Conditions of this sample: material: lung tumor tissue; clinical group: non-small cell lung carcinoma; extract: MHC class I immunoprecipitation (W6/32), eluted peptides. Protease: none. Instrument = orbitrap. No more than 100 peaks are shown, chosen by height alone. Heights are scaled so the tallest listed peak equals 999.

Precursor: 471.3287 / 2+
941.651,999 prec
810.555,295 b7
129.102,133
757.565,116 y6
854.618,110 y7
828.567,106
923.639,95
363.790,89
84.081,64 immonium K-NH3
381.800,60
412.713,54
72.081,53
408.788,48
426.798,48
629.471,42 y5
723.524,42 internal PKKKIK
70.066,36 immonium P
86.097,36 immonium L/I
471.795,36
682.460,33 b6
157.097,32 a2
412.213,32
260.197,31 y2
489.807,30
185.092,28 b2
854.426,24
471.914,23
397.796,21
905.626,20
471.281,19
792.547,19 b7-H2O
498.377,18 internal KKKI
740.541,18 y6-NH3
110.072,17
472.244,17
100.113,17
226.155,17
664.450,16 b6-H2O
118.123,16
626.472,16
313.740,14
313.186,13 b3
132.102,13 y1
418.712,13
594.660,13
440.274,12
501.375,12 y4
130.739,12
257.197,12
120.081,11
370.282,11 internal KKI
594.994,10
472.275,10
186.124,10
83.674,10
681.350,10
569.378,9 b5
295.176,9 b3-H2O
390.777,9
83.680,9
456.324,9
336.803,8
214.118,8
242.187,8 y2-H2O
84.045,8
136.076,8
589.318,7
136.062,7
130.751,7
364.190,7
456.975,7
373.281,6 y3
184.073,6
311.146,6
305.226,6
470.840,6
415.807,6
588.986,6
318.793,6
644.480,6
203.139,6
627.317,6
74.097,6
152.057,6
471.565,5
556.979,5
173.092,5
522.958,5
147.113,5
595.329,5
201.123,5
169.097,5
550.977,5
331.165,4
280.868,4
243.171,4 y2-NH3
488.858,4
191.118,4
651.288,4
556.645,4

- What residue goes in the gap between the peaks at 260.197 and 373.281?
  Gap: 113.084 | Match: leucine or isoleucine (L/I) | Residue mass: 113.084

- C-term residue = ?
  Leucine or isoleucine [L/I].

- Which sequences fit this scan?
  SPKKKIKL - 99%

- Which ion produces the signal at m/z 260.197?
  The m/z 260.197 peak is y2, meaning the last 2 residues (KL), charge 1+.

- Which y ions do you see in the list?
  y1, y2, y3, y4, y5, y6 and y7.

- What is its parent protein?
  ATP-dependent RNA helicase DDX24 (DDX24, Q9GZR7), residues 94 to 101.